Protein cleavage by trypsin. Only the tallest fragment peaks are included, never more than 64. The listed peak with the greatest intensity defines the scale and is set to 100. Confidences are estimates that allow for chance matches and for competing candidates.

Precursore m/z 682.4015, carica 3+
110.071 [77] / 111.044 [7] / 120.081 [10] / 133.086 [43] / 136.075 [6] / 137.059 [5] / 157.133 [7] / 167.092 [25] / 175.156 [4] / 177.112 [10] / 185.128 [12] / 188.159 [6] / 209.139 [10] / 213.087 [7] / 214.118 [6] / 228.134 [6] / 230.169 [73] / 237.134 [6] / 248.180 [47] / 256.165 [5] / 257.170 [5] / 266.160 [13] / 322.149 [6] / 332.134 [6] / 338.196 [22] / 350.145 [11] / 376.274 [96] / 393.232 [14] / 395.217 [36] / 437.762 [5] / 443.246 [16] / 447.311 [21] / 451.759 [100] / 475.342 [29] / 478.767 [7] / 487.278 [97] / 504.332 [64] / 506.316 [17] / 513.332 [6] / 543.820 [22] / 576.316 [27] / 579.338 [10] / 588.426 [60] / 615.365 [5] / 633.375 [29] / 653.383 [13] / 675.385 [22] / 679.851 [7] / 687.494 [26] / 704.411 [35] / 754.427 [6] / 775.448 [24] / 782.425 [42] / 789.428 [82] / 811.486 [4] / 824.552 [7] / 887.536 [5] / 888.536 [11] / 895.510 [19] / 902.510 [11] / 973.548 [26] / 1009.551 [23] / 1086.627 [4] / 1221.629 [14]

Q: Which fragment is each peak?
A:
whole tag 230.169
internal-ALA 256.165
y1 376.274
y2 447.311
y3 504.332
b4 576.316
y4-H2O 615.365
y4 633.375
b5 675.385
y5 704.411
y6 775.448
b6 789.428
y7 888.536
b7 902.510
b8 973.548
b9 1086.627

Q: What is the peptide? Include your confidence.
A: [TMT6plex]-SSTAVNLALALAAEGAK[TMT6plex]
Confidence: fairly high, 90%

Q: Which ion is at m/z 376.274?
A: mz=376.274; ion=y1; description=the last residue (K), charge 1+